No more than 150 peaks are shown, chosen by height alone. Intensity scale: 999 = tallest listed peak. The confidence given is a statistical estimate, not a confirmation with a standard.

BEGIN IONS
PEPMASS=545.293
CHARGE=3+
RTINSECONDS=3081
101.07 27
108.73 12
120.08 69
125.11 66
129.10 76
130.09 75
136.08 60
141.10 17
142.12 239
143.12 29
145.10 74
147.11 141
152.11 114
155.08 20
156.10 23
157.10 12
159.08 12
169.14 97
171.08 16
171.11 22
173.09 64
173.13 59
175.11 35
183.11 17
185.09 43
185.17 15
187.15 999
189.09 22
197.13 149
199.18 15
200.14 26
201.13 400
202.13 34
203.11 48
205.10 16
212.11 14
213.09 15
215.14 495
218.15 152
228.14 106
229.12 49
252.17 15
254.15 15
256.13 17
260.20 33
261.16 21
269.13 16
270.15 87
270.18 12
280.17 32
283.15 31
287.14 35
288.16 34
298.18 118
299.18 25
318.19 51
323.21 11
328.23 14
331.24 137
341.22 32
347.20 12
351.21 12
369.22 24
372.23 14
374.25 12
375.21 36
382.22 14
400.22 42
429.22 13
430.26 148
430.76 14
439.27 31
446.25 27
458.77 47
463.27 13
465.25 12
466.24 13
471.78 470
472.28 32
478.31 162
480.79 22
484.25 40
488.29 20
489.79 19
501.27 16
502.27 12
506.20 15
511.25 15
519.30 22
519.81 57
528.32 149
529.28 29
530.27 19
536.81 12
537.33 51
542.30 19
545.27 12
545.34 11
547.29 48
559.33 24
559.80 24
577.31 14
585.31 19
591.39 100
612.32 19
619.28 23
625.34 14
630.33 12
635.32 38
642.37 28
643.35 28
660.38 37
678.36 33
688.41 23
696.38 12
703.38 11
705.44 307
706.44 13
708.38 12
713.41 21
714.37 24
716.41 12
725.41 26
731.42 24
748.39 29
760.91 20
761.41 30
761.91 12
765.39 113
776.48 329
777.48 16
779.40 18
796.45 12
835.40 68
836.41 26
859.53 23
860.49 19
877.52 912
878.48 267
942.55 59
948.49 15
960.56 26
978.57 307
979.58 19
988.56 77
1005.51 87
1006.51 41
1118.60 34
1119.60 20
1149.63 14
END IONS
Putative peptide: DISTVLGISYTHAEK
Confidence: 90%
Elemental formula: C72H116N18O25
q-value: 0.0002
Measured neutral mass: 1632.857 Da
Stretches of unproven order: D1-I2, S3-V5, S9-Y10, A13-E14
Assigned peaks: y1-H2O+ at 129.10, y1-NH3+ at 130.09, imm(Y) at 136.08, y1+ at 147.11, a2+ at 201.13, a2+ M+1 at 202.13, b2+ at 229.12, a3+ at 288.16, y3+ at 347.20, y4+ at 484.25, y10++ at 559.80, y5+ at 585.31, y13++ at 703.38, y7+ at 835.40, y7+ M+1 at 836.41, y8+ at 948.49, y9+ at 1005.51, y9+ M+1 at 1006.51, y10+ at 1118.60, y10+ M+1 at 1119.60

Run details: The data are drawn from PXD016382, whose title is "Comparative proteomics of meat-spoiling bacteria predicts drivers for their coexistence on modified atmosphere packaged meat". Sample conditions: material: bacterial cells; medium: meat simulation medium; time: exponential growth phase. The enzyme used for digestion was trypsin. Fragment spectra were generated by HCD and measured on Q Exactive HF-X.